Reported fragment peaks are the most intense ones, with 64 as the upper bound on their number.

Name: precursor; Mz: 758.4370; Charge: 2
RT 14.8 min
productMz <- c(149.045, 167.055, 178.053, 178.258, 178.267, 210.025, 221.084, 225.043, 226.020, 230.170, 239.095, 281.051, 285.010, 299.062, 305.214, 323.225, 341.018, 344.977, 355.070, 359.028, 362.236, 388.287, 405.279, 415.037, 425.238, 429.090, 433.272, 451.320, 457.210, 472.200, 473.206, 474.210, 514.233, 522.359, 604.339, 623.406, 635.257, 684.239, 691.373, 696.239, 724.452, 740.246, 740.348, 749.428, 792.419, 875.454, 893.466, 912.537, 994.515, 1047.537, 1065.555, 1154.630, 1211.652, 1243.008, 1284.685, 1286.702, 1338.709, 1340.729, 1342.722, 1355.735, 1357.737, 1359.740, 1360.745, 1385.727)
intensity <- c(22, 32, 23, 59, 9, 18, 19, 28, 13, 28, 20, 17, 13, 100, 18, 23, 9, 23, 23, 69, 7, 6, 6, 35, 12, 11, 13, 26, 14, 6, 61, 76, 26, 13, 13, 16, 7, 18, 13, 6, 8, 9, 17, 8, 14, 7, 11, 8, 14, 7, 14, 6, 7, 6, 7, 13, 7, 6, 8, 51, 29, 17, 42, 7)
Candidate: (+304.21)-GAGNSTTTAK(+304.21)
Confidence: very high, 99%
Molecular formula: C51[13C]14H112N14[15N]4O22; Calculated monoisotopic mass: 1514.8550 Da; Cleavages seen: 8 of 9; Protein: Glycerophosphocholine phosphodiesterase GPCPD1 (Gpcpd1, Q8C0L9); Location: 328-337; Taxon: Mus musculus; Neutral mass: 1514.859 Da; Residues the ladder does not order: G3-N4
What each peak is:
- 305.21: tag ion
- 362.24: b1
- 405.28: a2
- 433.27: b2
- 451.32: y1
- 522.36: y2
- 604.34: b4
- 623.41: y3
- 691.37: b5
- 724.45: y4
- 749.43: p-H2O++
- 792.42: b6
- 875.45: b7-H2O
- 893.47: b7
- 912.54: y6
- 994.52: b8
- 1047.54: b9-H2O
- 1065.56: b9
- 1154.63: y9

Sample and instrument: Sample source (organism): Mus musculus. Conditions of this sample: material: heart. Proteins were digested with trypsin. Which instrument and fragmentation? Orbitrap Fusion Lumos and HCD.